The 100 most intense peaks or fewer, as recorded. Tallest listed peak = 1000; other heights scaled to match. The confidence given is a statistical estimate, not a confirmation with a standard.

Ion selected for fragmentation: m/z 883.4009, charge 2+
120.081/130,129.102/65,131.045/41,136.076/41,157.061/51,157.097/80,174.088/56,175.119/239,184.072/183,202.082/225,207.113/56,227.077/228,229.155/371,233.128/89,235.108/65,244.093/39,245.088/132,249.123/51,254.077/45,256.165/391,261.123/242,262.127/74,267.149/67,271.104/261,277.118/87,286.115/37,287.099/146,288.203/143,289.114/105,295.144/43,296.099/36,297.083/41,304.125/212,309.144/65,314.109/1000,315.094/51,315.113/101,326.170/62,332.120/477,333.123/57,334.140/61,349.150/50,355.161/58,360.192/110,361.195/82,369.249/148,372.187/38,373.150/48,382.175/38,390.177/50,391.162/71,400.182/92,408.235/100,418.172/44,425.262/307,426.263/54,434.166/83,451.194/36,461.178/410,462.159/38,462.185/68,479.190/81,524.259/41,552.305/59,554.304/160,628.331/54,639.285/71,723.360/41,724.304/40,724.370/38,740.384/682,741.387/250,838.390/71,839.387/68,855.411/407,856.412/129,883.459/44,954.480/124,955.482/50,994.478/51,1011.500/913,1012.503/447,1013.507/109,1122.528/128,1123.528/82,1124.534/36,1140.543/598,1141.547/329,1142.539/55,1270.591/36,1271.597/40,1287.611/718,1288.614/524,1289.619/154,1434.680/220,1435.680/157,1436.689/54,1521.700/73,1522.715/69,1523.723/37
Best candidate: (+43.01)-SNSFFEGVDWEHIR (confidence 0.99)
Elemental formula: C79H108N22O25
Calculated mass: 1764.7856 Da
Precursor error: +0.9 ppm
Bond coverage: 13 of 13
Source protein: Serine/threonine-protein kinase 38 (STK38, Q15208)
Fragment annotation:
mz,ion
175.119,y1
288.203,y2
425.262,y3
554.304,y4
740.384,y5
855.411,y6
954.480,y7
1011.500,y8
1140.543,y9
1287.611,y10
1434.680,y11
1521.700,y12
131.045,b1
245.088,b2
332.120,b3
479.190,b4
408.235,y3-NH3
723.360,y5-NH3
838.390,y6-NH3
994.478,y8-NH3
1122.528,y9-H2O
1270.591,y10-NH3
227.077,b2-H2O
314.109,b3-H2O
315.094,b3-NH3
461.178,b4-H2O
462.159,b4-NH3
304.125,a3
451.194,a4
129.102,int GV-CO
157.097,int GV
174.088,int NS-CO
184.072,int NS-H2O
202.082,int NS
207.113,int SF-CO
235.108,int SF
249.123,int FE-CO
267.149,int FF-CO
277.118,int FE
295.144,int FF
334.140,int FEG
349.150,int NSF
382.175,int SFF
120.081,imm. F
315.113,b3-H2O M+1
333.123,b3 M+1
426.263,y3 M+1
462.185,b4-H2O M+1
741.387,y5 M+1
839.387,y6-NH3 M+1
856.412,y6 M+1
955.482,y7 M+1
1012.503,y8 M+1
1013.507,y8 M+2
1123.528,y9-H2O M+1
1124.534,y9-H2O M+2
1141.547,y9 M+1
1271.597,y10-NH3 M+1
1288.614,y10 M+1
1289.619,y10 M+2
1435.680,y11 M+1
1436.689,y11 M+2
1522.715,y12 M+1
1523.723,y12 M+2

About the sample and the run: This one is from Homo sapiens. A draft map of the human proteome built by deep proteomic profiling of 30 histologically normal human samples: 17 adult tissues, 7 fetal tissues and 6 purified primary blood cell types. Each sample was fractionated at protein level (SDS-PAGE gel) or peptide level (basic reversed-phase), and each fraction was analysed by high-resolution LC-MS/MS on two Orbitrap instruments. The proteins had been digested by trypsin. Ion dissociation was performed by HCD.